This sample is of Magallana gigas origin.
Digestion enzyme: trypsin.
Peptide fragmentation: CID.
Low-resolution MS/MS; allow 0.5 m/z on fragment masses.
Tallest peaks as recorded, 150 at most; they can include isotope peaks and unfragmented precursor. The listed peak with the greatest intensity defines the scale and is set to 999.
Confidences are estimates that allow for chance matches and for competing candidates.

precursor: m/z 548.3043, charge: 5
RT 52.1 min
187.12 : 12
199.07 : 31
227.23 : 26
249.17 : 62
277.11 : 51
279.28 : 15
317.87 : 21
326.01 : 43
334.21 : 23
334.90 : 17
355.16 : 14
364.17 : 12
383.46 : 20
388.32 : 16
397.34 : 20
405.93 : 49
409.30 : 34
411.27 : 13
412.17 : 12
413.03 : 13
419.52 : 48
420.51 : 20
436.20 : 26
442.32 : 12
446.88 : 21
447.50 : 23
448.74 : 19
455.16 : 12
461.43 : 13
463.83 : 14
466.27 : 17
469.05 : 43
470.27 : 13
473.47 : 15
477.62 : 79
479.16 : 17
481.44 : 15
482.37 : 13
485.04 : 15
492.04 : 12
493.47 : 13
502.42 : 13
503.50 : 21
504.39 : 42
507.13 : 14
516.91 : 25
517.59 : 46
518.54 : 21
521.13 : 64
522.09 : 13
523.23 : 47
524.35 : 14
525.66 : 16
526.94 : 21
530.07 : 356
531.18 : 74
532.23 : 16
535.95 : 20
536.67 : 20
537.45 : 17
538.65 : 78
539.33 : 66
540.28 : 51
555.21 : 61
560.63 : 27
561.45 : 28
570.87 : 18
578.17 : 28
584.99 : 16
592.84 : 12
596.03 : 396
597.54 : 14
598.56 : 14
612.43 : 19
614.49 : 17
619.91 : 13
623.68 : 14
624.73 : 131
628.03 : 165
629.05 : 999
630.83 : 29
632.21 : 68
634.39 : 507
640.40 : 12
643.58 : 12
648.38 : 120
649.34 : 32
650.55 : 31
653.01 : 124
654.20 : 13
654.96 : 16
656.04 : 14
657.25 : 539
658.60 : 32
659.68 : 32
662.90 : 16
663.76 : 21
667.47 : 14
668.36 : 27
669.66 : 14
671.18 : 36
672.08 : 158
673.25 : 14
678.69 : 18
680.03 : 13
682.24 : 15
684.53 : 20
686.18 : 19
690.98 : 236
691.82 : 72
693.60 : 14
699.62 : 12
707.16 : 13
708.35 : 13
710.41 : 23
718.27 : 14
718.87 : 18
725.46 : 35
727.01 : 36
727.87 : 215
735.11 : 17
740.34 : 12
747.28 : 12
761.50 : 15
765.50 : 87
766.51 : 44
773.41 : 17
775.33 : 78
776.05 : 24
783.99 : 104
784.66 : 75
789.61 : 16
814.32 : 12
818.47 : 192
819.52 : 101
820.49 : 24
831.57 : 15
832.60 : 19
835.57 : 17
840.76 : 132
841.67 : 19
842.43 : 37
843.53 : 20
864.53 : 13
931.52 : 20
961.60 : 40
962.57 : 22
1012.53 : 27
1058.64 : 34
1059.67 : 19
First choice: ILKGQQGLDSRPGESLPPVDFDKLK (almost certain)
Molecular formula: C122H201N33O38
Stretches of unproven order: K3-Q6, S10-S15, P18-V19, D20-K25
Ion assignments:
227.23	b2
530.07	y9 2+
596.03	y16 3+
634.39	y17 3+
668.36	b6
672.08	y18 3+
690.98	y19 3+ or b20-H2O 3+
725.46	b7
765.50	y6
766.51	y6 13C
783.99	b15 2+
840.76	b16 2+ or y15-H2O 2+
961.60	y8
962.57	y8 13C
1058.64	y9
1059.67	y9 13C